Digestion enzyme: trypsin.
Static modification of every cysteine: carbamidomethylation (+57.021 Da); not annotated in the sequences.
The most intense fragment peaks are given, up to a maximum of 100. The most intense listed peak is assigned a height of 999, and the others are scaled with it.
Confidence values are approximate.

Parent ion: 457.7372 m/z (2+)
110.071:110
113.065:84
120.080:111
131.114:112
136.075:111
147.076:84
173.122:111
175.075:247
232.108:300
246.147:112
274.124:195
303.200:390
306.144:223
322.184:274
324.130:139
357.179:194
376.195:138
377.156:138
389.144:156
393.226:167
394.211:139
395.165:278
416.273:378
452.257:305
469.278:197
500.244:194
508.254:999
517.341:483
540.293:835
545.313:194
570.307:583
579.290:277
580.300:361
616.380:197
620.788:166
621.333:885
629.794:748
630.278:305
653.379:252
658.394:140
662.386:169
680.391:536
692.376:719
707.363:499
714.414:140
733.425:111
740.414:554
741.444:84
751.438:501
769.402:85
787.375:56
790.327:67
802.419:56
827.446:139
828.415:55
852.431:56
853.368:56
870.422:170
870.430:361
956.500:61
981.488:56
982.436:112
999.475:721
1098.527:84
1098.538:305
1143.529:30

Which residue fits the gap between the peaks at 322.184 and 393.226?
The difference is 71.042, which corresponds to alanine (A), residue mass 71.037.

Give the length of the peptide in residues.
It contains 8 residues.

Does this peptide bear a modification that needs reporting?
No, nothing to report.

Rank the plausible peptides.
SSSIFAFR 0.99

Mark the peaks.
120.080: imm. F | 147.076: a2 | 322.184: y2 | 357.179: b4-18 | 376.195: y3-17 | 393.226: y3 | 540.293: y4 | 653.379: y5 | 740.414: y6 | 827.446: y7
Likely also present: ICVEYHTFFR, charge 3, m/z 457.89; its peaks: 274.124: b2 | 570.307: y4 | 707.363: y5 | 870.430: y6 | 999.475: y7 | 1098.538: y8